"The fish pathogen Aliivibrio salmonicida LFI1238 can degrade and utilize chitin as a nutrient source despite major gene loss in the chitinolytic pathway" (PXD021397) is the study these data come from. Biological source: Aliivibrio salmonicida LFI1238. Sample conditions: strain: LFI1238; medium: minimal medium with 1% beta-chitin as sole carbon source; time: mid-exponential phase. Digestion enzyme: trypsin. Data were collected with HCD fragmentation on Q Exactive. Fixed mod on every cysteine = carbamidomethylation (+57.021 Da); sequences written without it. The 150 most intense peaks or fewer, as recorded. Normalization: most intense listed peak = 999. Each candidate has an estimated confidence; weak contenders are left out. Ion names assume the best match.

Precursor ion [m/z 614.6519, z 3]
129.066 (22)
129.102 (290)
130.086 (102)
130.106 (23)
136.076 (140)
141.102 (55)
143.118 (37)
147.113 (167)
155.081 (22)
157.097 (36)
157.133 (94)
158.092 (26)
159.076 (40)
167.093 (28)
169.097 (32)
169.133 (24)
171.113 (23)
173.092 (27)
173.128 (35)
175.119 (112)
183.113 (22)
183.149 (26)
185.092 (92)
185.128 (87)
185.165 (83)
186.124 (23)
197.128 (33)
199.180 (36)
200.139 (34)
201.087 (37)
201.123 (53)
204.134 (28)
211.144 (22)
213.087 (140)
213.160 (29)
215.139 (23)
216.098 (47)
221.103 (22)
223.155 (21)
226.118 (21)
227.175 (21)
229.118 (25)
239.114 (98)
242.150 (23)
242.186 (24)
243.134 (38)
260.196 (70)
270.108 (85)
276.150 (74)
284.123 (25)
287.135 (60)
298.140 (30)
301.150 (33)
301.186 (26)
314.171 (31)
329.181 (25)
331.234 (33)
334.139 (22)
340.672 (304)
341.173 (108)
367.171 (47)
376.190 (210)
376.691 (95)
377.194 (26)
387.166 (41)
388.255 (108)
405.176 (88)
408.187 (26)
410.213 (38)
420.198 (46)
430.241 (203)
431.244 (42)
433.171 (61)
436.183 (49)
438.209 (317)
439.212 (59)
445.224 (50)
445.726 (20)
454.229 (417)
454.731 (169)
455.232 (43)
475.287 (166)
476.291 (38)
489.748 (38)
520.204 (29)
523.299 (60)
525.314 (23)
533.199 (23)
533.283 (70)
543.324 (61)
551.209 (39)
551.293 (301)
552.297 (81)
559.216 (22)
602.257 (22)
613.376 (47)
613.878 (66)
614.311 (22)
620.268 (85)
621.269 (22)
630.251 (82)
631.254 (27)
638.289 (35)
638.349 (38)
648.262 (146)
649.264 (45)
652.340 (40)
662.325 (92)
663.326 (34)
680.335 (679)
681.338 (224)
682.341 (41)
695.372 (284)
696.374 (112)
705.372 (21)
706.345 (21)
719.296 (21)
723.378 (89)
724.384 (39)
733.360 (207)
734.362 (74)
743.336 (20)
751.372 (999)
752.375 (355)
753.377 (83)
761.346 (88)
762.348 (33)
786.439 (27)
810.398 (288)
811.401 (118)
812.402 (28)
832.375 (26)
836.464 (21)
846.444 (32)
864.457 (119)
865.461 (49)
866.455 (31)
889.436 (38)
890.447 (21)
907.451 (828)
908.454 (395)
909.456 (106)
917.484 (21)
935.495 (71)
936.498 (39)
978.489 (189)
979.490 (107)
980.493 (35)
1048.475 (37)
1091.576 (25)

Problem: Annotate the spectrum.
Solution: 147.113 y1+ | 260.196 y2+ | 331.234 y3+ | 388.255 y4+ | 475.287 y5+ | 638.349 y6+ | 695.372 y7+ | 810.398 y8+ | 907.451 y9+ | 454.229 y9++ | 978.489 y10+ | 489.748 y10++ | 1091.576 y11+ | 239.114 b2+ | 367.171 b4+ | 438.209 b5+ | 551.293 b6+ | 276.150 b6++ | 680.335 b7+ | 340.672 b7++ | 751.372 b8+ | 376.190 b8++ | 864.457 b9+ | 935.495 b10+ | 129.102 y1-H2O+ | 130.086 y1-NH3+ | 242.186 y2-H2O+ | 889.436 y9-H2O+ | 445.224 y9-H2O++ | 221.103 b2-H2O+ | 420.198 b5-H2O+ | 533.283 b6-H2O+ | 662.325 b7-H2O+ | 733.360 b8-H2O+ | 846.444 b9-H2O+ | 917.484 b10-H2O+ | 410.213 a5+ | 523.299 a6+ | 652.340 a7+ | 723.378 a8+ | 836.464 a9+ | 129.066 int. GA | 141.102 int. AP-CO | 157.133 int. AI-CO | 159.076 int. TG | 169.097 int. AP | 173.092 int. EA-CO | 185.092 int. PD-CO | 185.128 int. AI | 201.087 int. EA | 213.087 int. PD | 215.139 int. IE-CO | 216.098 int. SGA | 242.150 int. GAI | 243.134 int. IE | 270.108 int. PDG | 284.123 int. APD | 301.150 int. TGAA | 314.171 int. AIE | 329.181 int. SGAI | 433.171 int. PDGY | 520.204 int. PDGYS | 136.076 Imm-Y | 130.106 y1-H2O+ 13C | 341.173 b7++ 13C | 376.691 b8++ 13C | 377.194 b8++ 13C2 | 439.212 b5+ 13C | 445.726 y9-H2O++ 13C | 454.731 y9++ 13C | 455.232 y9++ 13C2 | 476.291 y5+ 13C | 552.297 b6+ 13C | 663.326 b7-H2O+ 13C | 681.338 b7+ 13C | 682.341 b7+ 13C2 | 696.374 y7+ 13C | 724.384 a8+ 13C | 734.362 b8-H2O+ 13C | 752.375 b8+ 13C | 753.377 b8+ 13C2 | 811.401 y8+ 13C | 812.402 y8+ 13C2 | 865.461 b9+ 13C | 890.447 y9-H2O+ 13C | 908.454 y9+ 13C | 909.456 y9+ 13C2 | 936.498 b10+ 13C | 979.490 y10+ 13C | 980.493 y10+ 13C2

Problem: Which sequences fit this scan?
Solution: HTGAAIEAIAPDGYSGAIK
Estimated probability: 0.99